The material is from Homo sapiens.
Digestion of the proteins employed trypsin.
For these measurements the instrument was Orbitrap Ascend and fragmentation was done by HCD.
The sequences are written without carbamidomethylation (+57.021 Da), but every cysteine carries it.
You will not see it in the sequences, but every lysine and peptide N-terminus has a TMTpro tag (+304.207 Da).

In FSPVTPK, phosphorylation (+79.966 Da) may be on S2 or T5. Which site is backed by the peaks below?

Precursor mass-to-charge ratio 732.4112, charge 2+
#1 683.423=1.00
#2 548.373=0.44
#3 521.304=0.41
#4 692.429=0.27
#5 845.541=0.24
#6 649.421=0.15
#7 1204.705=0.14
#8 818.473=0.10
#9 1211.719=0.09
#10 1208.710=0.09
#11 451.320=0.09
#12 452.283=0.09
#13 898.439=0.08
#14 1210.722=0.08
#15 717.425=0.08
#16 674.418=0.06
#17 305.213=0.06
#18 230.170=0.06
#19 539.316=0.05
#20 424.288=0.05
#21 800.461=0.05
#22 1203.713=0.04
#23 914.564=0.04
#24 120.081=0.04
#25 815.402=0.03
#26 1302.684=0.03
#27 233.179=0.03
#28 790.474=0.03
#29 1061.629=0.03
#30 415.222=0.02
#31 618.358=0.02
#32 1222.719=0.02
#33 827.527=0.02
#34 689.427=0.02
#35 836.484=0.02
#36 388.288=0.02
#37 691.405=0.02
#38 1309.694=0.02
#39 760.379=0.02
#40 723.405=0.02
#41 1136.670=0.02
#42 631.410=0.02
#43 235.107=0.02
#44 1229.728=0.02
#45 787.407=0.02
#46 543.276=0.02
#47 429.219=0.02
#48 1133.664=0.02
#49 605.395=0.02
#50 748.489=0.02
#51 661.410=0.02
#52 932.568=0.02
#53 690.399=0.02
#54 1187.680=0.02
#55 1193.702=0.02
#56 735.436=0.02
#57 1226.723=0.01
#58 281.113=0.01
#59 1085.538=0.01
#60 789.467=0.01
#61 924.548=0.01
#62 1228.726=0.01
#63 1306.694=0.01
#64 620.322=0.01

A fit to y3 at 649.421, b4 at 815.402 and y5 at 845.541 is obtained with S2 and not with T5. It is on S2, making the peptide FS[Phospho]PVTPK.

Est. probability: 99%
Ions assigned:
120.081: imm F
305.213: whole tag
424.288: a1
451.320: y1
452.283: b1
521.304: b2-H3PO4
548.373: y2
618.358: b3-H3PO4
631.410: y3-H2O
649.421: y3
683.423: precursor-H3PO4 2+
717.425: b4-H3PO4
723.405: precursor-H2O 2+
748.489: y4
787.407: a4
815.402: b4
818.473: b5-H3PO4
827.527: y5-H2O
845.541: y5
898.439: b5-H2O
914.564: y6-H3PO4